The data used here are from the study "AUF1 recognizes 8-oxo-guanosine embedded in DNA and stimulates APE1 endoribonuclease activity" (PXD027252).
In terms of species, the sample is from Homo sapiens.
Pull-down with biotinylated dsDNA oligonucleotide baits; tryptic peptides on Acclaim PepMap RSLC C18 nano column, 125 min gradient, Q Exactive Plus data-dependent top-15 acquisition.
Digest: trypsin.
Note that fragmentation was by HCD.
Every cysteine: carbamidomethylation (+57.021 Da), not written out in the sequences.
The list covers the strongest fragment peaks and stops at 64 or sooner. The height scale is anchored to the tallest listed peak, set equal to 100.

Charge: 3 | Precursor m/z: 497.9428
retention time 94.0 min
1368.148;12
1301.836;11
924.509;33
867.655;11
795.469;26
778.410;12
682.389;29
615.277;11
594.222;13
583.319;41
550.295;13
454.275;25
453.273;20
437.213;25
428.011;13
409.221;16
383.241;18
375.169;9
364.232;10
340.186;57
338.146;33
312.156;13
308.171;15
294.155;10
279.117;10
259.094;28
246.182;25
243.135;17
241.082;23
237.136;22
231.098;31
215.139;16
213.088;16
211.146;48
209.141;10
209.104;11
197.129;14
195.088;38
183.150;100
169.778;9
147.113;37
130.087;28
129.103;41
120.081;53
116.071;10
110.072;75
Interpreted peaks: imm H 110.07 | y1-H2O+ 129.10 | y1-NH3+ 130.09 | y1+ 147.11 | a2+ 231.10 | b2-H2O+ 241.08 | y2+ 246.18 | b2+ 259.09 | internal AHV 308.17 | internal EAH 338.15 | internal PLE 340.19 | y3+ 383.24 | internal VEAH 437.21 | internal PLEL 453.27 | y4+ 454.28 | b5-H2O+ 550.30 | y5+ 583.32 | y6+ 682.39 | y7+ 795.47 | y8+ 924.51
Candidate peptides: {"EEVPLELVEAHVK": "99%"}
Theoretical neutral mass: 1490.7981 Da
Mass error: +5.7 ppm
Matched intensity: 55%
Bond coverage: 9 of 12
Source protein: SWI/SNF complex subunit SMARCC1 (SMARCC1, Q92922)
Residues: 727-739
Organism: Homo sapiens
Residues the ladder does not order: V3-L5